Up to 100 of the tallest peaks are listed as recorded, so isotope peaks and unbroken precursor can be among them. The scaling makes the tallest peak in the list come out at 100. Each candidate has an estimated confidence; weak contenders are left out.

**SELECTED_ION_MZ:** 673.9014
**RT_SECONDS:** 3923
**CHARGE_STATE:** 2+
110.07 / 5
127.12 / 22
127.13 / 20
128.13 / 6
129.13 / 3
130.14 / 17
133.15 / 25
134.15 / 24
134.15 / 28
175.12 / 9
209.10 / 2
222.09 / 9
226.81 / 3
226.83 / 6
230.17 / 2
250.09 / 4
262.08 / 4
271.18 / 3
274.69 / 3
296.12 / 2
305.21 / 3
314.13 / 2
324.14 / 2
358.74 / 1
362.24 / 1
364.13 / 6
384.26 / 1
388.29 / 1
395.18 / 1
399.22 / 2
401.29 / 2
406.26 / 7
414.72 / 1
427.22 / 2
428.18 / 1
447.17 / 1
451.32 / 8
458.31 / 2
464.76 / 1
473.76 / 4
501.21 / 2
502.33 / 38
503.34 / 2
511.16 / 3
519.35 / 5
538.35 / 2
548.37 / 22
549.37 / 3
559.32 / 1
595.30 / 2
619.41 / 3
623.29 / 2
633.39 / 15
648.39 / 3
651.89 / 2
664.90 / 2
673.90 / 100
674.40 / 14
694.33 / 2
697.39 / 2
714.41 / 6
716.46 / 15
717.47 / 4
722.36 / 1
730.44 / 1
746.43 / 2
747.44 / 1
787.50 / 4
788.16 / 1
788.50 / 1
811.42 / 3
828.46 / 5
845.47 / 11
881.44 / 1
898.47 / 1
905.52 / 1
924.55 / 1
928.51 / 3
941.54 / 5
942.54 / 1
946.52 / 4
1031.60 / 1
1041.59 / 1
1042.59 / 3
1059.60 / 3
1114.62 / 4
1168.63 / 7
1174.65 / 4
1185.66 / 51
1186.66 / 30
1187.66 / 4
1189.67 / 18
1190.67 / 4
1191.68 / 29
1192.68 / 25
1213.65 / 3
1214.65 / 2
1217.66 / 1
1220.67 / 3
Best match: [TMTpro]-TINPDTLIR
Certainty: 99%
PTMs: a TMTpro tag on the N-terminus
Chemical formula: C53[13C]7H104N14[15N]2O18
Calculated monoisotopic mass: 1345.7890 Da
Precursor error: -0.6 ppm
Explained intensity: 54%
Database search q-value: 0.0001
Observed mass: 1345.788 Da
Stretches of unproven order: none
What each peak is: 175.12: y1; 401.29: y3; 502.33: y4; 714.41: y6; 828.46: y7; 941.54: y8; 406.26: b1; 519.35: b2; 633.39: b3; 730.44: b4; 845.47: b5; 946.52: b6; 1059.60: b7; 271.18: y2-NH3; 384.26: y3-NH3; 697.39: y6-NH3; 811.42: y7-NH3; 928.51: b6-H2O; 1041.59: b7-H2O; 1031.60: a7; 664.90: precursor-H2O 2+; 673.90: precursor 2+; 296.12: PDT-H2O internal; 314.13: PDT internal; 427.22: PDTL internal; 428.18: NPDT internal; 305.21: cleaved tag; 127.12: tag reporter; 127.13: tag reporter; 128.13: tag reporter; 129.13: tag reporter; 130.14: tag reporter; 133.15: tag reporter; 134.15: tag reporter; 134.15: tag reporter; 503.34: y4 13C; 674.40: precursor 2+ 13C; 942.54: y8 13C

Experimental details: Proteins were proteolysed with trypsin. Instrument | Orbitrap Fusion Lumos.